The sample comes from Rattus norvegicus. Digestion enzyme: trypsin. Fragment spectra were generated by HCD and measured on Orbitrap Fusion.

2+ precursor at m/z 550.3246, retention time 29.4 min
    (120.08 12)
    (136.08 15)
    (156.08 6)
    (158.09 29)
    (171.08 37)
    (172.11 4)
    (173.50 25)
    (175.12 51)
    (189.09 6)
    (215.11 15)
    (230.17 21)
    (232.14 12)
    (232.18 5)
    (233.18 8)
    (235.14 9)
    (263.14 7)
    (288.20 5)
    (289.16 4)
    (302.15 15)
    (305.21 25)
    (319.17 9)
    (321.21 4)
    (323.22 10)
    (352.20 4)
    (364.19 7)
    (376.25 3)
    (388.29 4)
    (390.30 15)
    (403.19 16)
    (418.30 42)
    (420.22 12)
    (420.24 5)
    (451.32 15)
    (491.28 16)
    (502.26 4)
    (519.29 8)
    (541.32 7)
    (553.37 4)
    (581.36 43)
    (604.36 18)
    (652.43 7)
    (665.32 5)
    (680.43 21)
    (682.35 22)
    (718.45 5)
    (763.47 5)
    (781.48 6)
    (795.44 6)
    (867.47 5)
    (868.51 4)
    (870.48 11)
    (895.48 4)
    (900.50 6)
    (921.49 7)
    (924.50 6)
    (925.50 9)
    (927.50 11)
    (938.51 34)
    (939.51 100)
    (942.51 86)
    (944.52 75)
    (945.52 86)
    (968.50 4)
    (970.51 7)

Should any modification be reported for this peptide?
Yes, the peptide bears a TMTpro tag on the N-terminus.

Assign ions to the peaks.
mz,ion
136.08,imm(Y)
158.09,y1-NH3
175.12,y1
215.11,y2-NH3
232.14,y2
302.15,y3-NH3
305.21,intact tag
319.17,y3
364.19,int. YVT
390.30,a1
403.19,y4-NH3
418.30,b1
420.22,y4
502.26,y5-NH3
519.29,y5
541.32,prec-H2O^2
553.37,a2
581.36,b2
652.43,a3
665.32,y6-NH3
680.43,b3
682.35,y6
763.47,b4-H2O
781.48,b4
868.51,b5

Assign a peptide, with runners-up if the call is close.
(tmtpro)-LYVTSGR
Match probability: 0.99